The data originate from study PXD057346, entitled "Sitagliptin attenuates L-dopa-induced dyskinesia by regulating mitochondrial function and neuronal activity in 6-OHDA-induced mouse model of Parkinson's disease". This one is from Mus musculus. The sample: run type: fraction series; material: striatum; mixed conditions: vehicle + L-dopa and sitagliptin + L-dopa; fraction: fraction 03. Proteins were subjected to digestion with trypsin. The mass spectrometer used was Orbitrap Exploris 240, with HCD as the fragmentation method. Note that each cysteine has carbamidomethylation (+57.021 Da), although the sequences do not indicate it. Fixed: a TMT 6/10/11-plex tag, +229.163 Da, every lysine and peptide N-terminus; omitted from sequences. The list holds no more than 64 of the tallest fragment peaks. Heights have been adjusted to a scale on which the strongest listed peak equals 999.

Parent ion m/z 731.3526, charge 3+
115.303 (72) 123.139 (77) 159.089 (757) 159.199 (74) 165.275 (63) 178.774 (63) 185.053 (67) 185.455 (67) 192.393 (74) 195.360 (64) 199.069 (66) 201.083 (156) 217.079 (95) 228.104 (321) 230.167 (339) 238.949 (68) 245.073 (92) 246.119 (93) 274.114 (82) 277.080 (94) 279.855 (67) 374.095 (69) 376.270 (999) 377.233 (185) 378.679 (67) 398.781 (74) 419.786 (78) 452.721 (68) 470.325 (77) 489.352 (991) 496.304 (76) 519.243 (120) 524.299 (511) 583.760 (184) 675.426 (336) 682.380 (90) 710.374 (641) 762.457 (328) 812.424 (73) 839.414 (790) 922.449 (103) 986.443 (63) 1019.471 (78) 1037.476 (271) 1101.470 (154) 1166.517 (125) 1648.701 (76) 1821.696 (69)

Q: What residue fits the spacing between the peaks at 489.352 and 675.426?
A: Delta = 186.074; match: tryptophan (W) (residue mass 186.079).

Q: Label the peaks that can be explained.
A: 159.09 imm W, 199.07 ES-H2O internal, 201.08 EA internal, 217.08 ES internal, 230.17 cleaved tag, 245.07 DE internal, 246.12 SW-CO internal, 274.11 SW internal, 277.08 EM[Oxidation] internal, 376.27 y1, 377.23 b1, 489.35 y2, 496.30 a2, 524.30 b2, 675.43 y3, 682.38 a3, 710.37 b3, 762.46 y4, 839.41 b4, 922.45 b5-CH4SO, 986.44 b5, 1037.48 b6-CH4SO, 1101.47 b6, 1166.52 b7-CH4SO

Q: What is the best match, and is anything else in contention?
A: FFWEM[Oxidation]DEAESWIK
Posterior probability: 99%

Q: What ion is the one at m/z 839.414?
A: Ion b4 is the peak at m/z 839.414: the first 4 residues (FFWE), charge 1+.

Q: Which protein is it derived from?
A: Spectrin beta chain, erythrocytic (Sptb, P15508), residues 634 to 646.

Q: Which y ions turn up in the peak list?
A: y1, y2, y3 and y4.